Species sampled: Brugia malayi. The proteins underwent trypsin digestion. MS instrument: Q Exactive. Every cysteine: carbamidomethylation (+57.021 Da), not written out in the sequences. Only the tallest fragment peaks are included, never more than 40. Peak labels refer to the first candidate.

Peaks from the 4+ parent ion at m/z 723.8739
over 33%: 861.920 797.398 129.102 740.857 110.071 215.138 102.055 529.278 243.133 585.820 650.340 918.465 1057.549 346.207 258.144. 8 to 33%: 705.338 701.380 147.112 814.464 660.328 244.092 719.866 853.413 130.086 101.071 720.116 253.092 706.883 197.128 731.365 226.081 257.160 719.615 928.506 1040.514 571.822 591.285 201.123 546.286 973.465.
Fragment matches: 101.071 imm. Q, 102.055 imm. E, 110.071 imm. H, 129.102 b2 2+, 130.086 y1-NH3, 147.112 y1, 215.138 internal LE-CO, 226.081 internal NE-H2O, 243.133 internal LE, 244.092 internal NE, 253.092 internal DH, 257.160 y2-H2O, 258.144 y2-NH3, 346.207 y3, 529.278 b9 2+, 546.286 y5, 585.820 b10 2+, 591.285 y11 2+, 650.340 b11 2+, 660.328 y6, 701.380 b6, 705.338 y13 2+, 706.883 b12 2+, 719.615 p-NH3 4+, 719.866 p-NH3 4+ isotope, 720.116 p-NH3 4+ 2nd isotope, 731.365 y7, 740.857 y14 2+, 797.398 y15 2+, 814.464 b7, 853.413 y16-NH3 2+, 861.920 y16 2+, 918.465 y17 2+, 928.506 b8, 973.465 y9, 1040.514 b9-NH3, 1057.549 b9
ID: KKLESDINELEIALDHANQANAEAQK
Match confidence: 99%
Alternatives: none close
Elemental formula: C122H202N36O45
Observed mass: 2891.466 Da
Order not shown by the fragments: L3-D6, L14-D15, H16-A17, N18-Q19, A22-E23, A24-Q25